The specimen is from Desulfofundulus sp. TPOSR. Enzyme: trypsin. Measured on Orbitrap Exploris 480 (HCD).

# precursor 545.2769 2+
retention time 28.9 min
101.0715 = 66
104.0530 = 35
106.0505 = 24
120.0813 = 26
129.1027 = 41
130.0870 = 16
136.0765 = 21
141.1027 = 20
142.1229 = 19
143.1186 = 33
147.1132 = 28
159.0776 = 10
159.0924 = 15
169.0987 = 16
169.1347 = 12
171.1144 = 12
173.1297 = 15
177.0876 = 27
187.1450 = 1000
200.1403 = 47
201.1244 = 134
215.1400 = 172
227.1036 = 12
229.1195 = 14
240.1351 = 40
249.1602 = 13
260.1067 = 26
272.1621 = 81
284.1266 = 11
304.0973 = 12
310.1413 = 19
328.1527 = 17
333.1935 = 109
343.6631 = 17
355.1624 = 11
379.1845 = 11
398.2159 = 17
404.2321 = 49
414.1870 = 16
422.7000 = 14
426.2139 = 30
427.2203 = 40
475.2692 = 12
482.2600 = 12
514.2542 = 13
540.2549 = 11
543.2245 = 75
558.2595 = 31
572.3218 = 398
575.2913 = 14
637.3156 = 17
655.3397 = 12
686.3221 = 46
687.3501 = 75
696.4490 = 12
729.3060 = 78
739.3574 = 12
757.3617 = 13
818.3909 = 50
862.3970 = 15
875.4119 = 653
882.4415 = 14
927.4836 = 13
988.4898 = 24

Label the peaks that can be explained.
147.1132,y1
333.1935,y2
404.2321,y3
475.2692,y4
572.3218,y5
687.3501,y6
818.3909,y7
875.4119,y8
988.4898,y9
215.1400,b2
272.1621,b3
686.3221,b7
757.3617,b8
129.1027,y1-18
130.0870,y1-17
187.1450,a2
141.1027,internal PA-28
143.1186,internal LG-28
169.0987,internal PA
171.1144,internal LG
240.1351,internal PAA
284.1266,internal DPA
304.0973,internal GMD
355.1624,internal DPAA
426.2139,internal PAAW
104.0530,imm M
159.0924,imm W

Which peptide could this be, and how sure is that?
#1 TLGMDPAAWK (99%)

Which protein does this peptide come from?
SLH domain-containing protein (GFC01_06525, A0A6N7IPE9, Desulfofundulus thermobenzoicus), residues 271 to 280.

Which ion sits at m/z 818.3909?
m/z 818.3909 represents y7, namely the last 7 residues (MDPAAWK), charge 1+.

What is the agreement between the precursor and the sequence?
theoretical_mz=545.2735; error=+6.2 ppm.

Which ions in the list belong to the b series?
b2, b3, b7 and b8.